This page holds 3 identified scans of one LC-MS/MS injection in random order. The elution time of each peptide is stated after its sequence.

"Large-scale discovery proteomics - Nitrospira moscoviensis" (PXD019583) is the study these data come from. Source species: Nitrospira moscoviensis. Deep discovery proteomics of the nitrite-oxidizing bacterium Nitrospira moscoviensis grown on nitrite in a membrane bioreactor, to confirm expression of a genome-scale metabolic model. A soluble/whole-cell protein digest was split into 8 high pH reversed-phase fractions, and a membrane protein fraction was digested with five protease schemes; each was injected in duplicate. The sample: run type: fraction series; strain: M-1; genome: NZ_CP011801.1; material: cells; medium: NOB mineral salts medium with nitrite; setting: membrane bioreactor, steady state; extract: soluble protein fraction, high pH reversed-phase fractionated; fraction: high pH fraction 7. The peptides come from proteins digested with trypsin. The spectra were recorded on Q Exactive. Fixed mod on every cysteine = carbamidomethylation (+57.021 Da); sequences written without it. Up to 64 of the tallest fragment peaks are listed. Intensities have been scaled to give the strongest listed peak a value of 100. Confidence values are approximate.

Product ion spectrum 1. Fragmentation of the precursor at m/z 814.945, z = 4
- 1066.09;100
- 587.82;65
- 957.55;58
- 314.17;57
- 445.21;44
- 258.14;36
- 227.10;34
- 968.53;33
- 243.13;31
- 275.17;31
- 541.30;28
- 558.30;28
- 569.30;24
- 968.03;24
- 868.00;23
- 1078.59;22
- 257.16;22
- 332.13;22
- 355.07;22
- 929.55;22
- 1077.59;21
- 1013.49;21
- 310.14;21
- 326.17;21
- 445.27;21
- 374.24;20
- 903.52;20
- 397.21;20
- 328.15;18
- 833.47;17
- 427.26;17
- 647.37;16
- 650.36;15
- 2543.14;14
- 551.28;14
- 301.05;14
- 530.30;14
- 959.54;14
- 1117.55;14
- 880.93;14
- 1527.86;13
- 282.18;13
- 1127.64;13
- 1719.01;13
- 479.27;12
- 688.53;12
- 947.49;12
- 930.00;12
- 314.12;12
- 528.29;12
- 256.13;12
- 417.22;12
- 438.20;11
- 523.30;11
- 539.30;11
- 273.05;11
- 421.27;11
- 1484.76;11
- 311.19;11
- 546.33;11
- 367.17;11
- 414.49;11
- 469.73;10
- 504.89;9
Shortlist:
1. IEAMLPETAGLPVEAPRPPLPPFSVTTAVQK [very strong]
Fragment ions:
ion	m/z
int. PE	227.10
b2	243.13
y2-H2O	257.16
y2-NH3	258.14
y2	275.17
int. PET-H2O	310.14
int. EAM-H2O	314.12
b3	314.17
int. PVE	326.17
int. PET	328.15
int. EAM	332.13
y3	374.24
int. PVEA	397.21
a4	417.22
b4	445.21
y4	445.27
y10-H2O++	530.30
y10++	539.30
y5	546.33
b5	558.30
y11++	587.82
y6	647.37
int. PVEAPR	650.36
y8	833.47
y16++	868.00
y17++	903.52
y18-NH3++	959.54
y18++	968.03
y18++ isotope	968.53
b10	1013.49
y20++	1066.09
y10	1077.59
y10 isotope	1078.59
Elution time: 94.9 minutes

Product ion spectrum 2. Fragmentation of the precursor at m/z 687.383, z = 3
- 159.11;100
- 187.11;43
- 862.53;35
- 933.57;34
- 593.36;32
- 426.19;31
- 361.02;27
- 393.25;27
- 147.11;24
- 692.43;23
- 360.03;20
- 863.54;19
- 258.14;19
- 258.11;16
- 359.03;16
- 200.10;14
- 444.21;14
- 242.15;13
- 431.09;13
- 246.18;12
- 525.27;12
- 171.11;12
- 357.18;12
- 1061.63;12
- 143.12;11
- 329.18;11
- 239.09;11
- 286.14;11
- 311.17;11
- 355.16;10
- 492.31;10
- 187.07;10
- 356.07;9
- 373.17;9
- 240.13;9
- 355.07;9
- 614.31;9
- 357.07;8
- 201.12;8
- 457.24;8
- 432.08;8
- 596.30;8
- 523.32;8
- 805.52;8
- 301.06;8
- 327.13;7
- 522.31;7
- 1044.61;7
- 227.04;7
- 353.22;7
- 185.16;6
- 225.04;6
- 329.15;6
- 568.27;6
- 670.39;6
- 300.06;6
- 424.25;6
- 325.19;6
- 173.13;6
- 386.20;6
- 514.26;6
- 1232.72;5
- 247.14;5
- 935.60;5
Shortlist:
1. SVADAVAQSGLQAGLVTVFVK [very strong]
Fragment ions:
ion	m/z
int. VA-CO	143.12
y1	147.11
a2	159.11
int. VA	171.11
int. VT-CO	173.13
int. AD	187.07
b2	187.11
int. AQ	200.10
int. VT	201.12
b3-H2O	240.13
int. LQ	242.15
y2	246.18
int. VF	247.14
int. ADA	258.11
b3	258.14
int. VAD	286.14
b4-H2O	355.16
int. VADA	357.18
b4	373.17
int. VAQS	386.20
y3	393.25
b5-H2O	426.19
b5	444.21
y4	492.31
y10-H2O++	522.31
b6-H2O	525.27
y5	593.36
b7-H2O	596.30
b7	614.31
y6	692.43
y7	805.52
y8	862.53
y9	933.57
y10-NH3	1044.61
y10	1061.63
Elution time: 99.1 minutes

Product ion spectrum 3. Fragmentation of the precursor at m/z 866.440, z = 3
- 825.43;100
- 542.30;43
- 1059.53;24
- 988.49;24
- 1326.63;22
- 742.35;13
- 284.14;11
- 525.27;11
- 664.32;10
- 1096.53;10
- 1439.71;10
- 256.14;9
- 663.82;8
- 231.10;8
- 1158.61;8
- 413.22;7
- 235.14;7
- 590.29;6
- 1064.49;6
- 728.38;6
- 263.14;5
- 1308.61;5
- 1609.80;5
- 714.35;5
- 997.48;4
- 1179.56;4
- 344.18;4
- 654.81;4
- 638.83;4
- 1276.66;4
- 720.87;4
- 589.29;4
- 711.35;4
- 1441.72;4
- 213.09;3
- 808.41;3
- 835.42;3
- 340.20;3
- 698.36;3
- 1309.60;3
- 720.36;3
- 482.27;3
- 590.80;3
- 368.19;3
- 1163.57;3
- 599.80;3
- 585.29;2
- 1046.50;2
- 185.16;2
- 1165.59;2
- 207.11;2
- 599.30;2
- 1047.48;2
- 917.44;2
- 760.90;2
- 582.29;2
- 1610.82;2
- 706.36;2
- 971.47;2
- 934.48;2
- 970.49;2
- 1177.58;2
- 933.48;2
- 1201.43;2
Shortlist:
1. YVDNLHPSAVTELVAYPWPGNVR [very strong]
Fragment ions:
ion	m/z
int. TE-H2O	213.09
int. TE	231.10
a2	235.14
int. PW-CO	256.14
b2	263.14
int. PW	284.14
int. TEL	344.18
int. PGNV	368.19
y7++	413.22
y5-NH3	525.27
y5	542.30
b11-H2O++	590.29
b11++	599.30
b11++ isotope	599.80
b12-H2O++	654.81
b12++	663.82
b12++ isotope	664.32
y6-NH3	711.35
a6	714.35
b13++	720.36
b13++ isotope	720.87
y6	728.38
b6	742.35
y7-NH3	808.41
y7	825.43
y8-NH3	971.47
y8	988.49
b9	997.48
y9	1059.53
b10	1096.53
y10	1158.61
b11-H2O	1179.56
b12-H2O	1308.61
b12-NH3	1309.60
b12	1326.63
b13	1439.71
b15	1609.80
Elution time: 88.4 minutes